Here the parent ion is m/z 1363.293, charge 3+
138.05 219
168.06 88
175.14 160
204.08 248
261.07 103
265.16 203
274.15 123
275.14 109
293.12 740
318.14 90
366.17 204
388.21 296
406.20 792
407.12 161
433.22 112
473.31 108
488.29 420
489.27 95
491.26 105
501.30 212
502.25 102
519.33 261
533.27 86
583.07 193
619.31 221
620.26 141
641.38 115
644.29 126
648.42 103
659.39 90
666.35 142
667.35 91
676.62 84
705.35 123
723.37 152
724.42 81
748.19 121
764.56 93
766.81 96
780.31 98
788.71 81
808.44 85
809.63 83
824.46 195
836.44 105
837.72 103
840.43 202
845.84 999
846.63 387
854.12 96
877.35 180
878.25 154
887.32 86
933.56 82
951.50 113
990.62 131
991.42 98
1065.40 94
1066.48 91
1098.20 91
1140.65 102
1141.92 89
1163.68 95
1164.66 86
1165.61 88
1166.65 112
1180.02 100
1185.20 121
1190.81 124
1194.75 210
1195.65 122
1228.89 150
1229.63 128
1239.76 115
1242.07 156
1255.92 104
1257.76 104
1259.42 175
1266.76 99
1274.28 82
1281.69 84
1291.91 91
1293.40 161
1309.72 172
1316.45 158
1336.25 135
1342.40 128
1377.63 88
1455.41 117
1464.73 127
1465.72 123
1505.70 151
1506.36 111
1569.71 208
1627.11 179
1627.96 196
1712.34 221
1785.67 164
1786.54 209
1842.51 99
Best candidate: EYLIM[Oxidation]GLDGATYDLEGHPQYLLDSNSWIEEMPSER (prob. 99%)
Formula: C180H267N43O62S2
Bond coverage: 15 of 34
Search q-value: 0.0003
Order not shown by the fragments: E1-Y2, G9-L14, G16-D23, N25-I28, P32-E34
Ions assigned: {"y1 +R": 175.14, "y4 +PSE": 488.29, "y5 +M": 619.31, "y7 +EE": 877.35, "y11": 1377.63, "y12 +S": 1464.73, "y20 2+": 1194.75, "y21 2+ +E": 1259.42, "y27 2+": 1569.71, "b2 +EY": 293.12, "b3 +L": 406.20, "b4 +I": 519.33, "b5 +M[Oxidation]": 666.35, "b6 +G": 723.37, "b7 +L": 836.44, "b8 +D": 951.50, "b3-H2O": 388.21, "b4-H2O": 501.30, "b6-H2O": 705.35, "a2": 265.16, "a4": 491.26, "a7": 808.44, "b20 2+ or y30 3+": 1141.92, "b3 M+1": 407.12, "y4 M+1": 489.27, "b6 M+1": 724.42, "y12 M+1": 1465.72}

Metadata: The specimen is from Homo sapiens. Experimental condition: material: neuron-derived exosomes from blood plasma; clinical group: Parkinson disease; extract: L1CAM immunocapture, S-trap tryptic digest. Protease used: trypsin. Setup: Orbitrap Fusion, HCD. The fragment scans are low resolution (about ±0.5 m/z).